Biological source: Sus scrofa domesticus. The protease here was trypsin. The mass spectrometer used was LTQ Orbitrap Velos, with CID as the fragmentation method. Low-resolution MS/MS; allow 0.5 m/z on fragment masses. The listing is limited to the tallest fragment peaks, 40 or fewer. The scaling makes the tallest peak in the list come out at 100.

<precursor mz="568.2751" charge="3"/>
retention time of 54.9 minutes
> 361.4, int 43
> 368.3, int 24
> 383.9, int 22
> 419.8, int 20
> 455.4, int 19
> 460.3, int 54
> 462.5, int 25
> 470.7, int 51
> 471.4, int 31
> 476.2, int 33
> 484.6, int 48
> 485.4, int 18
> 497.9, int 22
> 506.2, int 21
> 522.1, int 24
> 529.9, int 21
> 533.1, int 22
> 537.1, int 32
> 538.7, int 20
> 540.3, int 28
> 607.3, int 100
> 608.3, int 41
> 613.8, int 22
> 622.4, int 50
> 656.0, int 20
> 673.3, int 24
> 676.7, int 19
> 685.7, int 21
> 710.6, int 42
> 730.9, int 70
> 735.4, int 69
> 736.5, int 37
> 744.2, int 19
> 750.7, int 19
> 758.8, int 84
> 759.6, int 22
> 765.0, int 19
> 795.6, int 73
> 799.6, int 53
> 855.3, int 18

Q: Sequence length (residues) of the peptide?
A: Number of residues: 14.

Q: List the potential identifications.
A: DAM[Oxidation]QHAQGLQFVWR
Est. probability: 0.99

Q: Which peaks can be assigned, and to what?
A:
ion	m/z
y2	361.4
y5^2	368.3
y3	460.3
b9^2	484.6
y4	607.3
y4 M+1	608.3
b11^2	622.4
y11^2	685.7
y5	735.4
y5 M+1	736.5
y12^2	758.8
b13^2	765.0
b8	855.3

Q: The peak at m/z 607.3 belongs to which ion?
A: m/z 607.3 is y4: the last 4 residues (FVWR), charge 1+.

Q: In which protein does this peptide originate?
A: Alpha-mannosidase (A0A8D1F3T1), residues 192 to 205 (not unique: other genes encoding it, 3).

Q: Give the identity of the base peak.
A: The signal at m/z 607.3 is annotated y4: the last 4 residues (FVWR), charge 1+.